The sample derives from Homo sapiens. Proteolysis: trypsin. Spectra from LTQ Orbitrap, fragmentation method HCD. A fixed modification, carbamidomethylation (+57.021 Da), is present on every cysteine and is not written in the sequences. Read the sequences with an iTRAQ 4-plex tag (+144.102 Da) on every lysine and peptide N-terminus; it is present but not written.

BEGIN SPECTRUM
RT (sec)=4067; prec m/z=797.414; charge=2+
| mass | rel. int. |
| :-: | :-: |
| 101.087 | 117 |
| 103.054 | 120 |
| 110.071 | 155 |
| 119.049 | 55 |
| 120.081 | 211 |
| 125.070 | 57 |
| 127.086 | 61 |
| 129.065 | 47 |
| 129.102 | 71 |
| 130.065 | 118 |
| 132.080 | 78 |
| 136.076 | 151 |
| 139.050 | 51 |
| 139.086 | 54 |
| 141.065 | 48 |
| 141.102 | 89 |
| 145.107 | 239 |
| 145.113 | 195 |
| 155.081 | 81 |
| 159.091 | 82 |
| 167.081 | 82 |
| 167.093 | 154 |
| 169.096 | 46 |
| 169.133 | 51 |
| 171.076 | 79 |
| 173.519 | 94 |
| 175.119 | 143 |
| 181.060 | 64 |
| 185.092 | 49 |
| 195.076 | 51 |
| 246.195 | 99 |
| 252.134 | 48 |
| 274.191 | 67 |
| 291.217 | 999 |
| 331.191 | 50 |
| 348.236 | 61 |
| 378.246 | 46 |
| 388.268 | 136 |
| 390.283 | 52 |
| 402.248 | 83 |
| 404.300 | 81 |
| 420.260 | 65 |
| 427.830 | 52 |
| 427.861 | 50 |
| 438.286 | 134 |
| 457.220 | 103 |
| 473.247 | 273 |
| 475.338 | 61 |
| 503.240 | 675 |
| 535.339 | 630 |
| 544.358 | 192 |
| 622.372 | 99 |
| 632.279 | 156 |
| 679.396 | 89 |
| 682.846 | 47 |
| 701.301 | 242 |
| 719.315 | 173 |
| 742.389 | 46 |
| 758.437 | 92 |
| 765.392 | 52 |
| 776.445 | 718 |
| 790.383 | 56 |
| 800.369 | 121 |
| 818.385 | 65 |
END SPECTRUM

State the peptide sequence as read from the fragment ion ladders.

The precursor ion at m/z 797.414 carries charge 2+, so its neutral mass is 1592.813 Da.

With water plus a proton (19.018) as the starting point, the y ladder from the C-terminus reads:
y1 291.217: +272.199 = K(+144.10)
y2 438.286: +147.069 = F
y3 535.339: +97.053 = P
y4 622.372: +87.033 = S
y5 679.396: +57.024 = G
y6 776.445: +97.049 = P
Last y -> MH+ (whole peptide): 817.38 = an unassigned stretch

Stepping through the b ions from the N-terminus, beginning from a proton (1.007):
b1 331.191: +330.184 = W with the terminal +144.10
b3 503.240: +172.049 = a gap consistent with D + G
b4 632.279: +129.039 = E
b5 719.315: +87.036 = S
b6 818.385: +99.070 = V

These steps get as far as W<172.049>ESVPGSPFK, leaving the gaps open.

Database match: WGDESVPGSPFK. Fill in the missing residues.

172.049: GD, 172.048 by calculation
Peptide mass: 1592.808 Da (calculated).

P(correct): 0.99
Assigned peaks:
- y1, 291.217
- y2, 438.286
- y3, 535.339
- y4, 622.372
- y5, 679.396
- y6, 776.445
- b1, 331.191
- b3, 503.240
- b4, 632.279
- b5, 719.315
- b6, 818.385
- y1-NH3, 274.191
- y6-H2O, 758.437
- b5-H2O, 701.301
- b6-H2O, 800.369
- int PG-CO, 127.086
- int PG, 155.081
- int SP-H2O, 167.081
- int SP, 185.092
- imm. F, 120.081
- imm. W, 159.091